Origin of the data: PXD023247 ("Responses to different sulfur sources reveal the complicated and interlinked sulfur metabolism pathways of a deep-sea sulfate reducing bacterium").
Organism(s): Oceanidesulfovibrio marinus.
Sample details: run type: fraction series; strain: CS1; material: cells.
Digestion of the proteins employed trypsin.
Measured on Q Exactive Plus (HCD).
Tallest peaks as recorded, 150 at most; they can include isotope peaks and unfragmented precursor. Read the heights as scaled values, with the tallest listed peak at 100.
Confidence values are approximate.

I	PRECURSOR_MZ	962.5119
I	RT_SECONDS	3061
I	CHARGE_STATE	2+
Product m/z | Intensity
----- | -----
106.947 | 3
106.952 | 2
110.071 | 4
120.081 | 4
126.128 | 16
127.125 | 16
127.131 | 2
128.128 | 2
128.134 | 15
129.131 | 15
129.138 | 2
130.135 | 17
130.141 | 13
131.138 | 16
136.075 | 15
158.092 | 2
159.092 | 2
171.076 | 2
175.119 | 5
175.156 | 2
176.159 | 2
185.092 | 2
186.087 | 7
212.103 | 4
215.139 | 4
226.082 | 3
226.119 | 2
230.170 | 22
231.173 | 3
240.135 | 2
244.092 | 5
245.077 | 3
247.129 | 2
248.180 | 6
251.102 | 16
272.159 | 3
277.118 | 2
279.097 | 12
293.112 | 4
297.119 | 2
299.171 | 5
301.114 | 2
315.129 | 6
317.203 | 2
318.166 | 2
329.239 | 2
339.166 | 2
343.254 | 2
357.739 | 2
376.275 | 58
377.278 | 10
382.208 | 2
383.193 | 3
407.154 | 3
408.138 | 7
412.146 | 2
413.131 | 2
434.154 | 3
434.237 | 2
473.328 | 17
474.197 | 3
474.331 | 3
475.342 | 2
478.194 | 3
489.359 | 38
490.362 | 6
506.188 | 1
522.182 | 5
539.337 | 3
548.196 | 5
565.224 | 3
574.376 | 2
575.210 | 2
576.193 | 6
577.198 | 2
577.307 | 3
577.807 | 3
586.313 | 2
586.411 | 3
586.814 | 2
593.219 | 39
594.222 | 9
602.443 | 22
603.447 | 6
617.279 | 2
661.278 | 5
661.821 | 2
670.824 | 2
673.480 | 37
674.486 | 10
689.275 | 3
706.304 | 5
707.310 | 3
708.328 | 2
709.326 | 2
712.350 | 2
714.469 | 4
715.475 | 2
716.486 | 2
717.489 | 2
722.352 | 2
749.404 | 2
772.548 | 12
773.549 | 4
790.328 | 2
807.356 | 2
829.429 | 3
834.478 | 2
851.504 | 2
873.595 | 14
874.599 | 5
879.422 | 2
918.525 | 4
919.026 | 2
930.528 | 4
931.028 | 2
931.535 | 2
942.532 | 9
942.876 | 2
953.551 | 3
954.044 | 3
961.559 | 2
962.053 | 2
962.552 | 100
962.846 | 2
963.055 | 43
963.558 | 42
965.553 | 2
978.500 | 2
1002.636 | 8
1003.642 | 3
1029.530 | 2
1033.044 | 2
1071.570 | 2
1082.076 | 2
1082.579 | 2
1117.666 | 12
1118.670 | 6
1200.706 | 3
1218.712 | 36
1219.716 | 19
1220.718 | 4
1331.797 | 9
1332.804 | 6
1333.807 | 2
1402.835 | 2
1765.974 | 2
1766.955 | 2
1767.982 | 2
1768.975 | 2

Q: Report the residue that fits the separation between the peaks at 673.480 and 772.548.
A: They sit 99.068 apart, and that matches valine (V) (residue mass 99.068).

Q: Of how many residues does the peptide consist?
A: Residues: 15.

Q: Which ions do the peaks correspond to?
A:
m/z 376.28: y1 +K[TMT6plex]
m/z 489.36: y2 +L
m/z 602.44: y3 +L
m/z 673.48: y4 +A
m/z 772.55: y5 +V
m/z 873.60: y6 +T
m/z 1002.64: y7 +E
m/z 1117.67: y8 +D
m/z 1218.71: y9 +T
m/z 1331.80: y10 +I
m/z 1402.84: y11 +A
m/z 279.10: b2 +DY
m/z 408.14: b3 +E
m/z 522.18: b4 +N
m/z 593.22: b5 +A
m/z 706.30: b6 +I
m/z 807.36: b7 +T
m/z 1200.71: y9-H2O
m/z 575.21: b5-H2O
m/z 576.19: b5-NH3
m/z 689.28: b6-NH3
m/z 790.33: b7-NH3
m/z 251.10: a2
m/z 565.22: a5
m/z 158.09: int(NA-CO)
m/z 186.09: int(NA)
m/z 215.14: int(IT)
m/z 226.08: int(EN-H2O)
m/z 244.09: int(EN)
m/z 245.08: int(DE)
m/z 272.16: int(TVA)
m/z 293.11: int(YE)
m/z 297.12: int(ENA-H2O)
m/z 299.17: int(NAI)
m/z 315.13: int(ENA)
m/z 407.15: int(YEN)
m/z 478.19: int(YENA)
m/z 136.08: Imm-Y
m/z 230.17: intact tag
m/z 126.13: tag reporter
m/z 127.13: tag reporter
m/z 127.13: tag reporter
m/z 128.13: tag reporter
m/z 128.13: tag reporter
m/z 129.13: tag reporter
m/z 129.14: tag reporter
m/z 130.14: tag reporter
m/z 130.14: tag reporter
m/z 131.14: tag reporter
m/z 231.17: intact tag isotope
m/z 377.28: y1 isotope
m/z 490.36: y2 isotope
m/z 577.20: b5-NH3 isotope
m/z 594.22: b5 isotope
m/z 603.45: y3 isotope
m/z 674.49: y4 isotope
m/z 707.31: b6 isotope
m/z 773.55: y5 isotope
m/z 874.60: y6 isotope
m/z 1003.64: y7 isotope
m/z 1118.67: y8 isotope
m/z 1219.72: y9 isotope
m/z 1220.72: y9 2nd isotope
m/z 1332.80: y10 isotope
m/z 1333.81: y10 2nd isotope

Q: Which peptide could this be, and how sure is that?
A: DYENAITDETVALLK[TMT6plex] (prob. 99%)

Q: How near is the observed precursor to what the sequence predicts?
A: theoretical_mz=962.5093; error=+2.7 ppm.

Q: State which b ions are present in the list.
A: b2, b3, b4, b5, b6 and b7.

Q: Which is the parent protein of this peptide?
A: L-seryl-tRNA(Sec) selenium transferase (selA, A0ABX6NFL0), residues 211 to 225.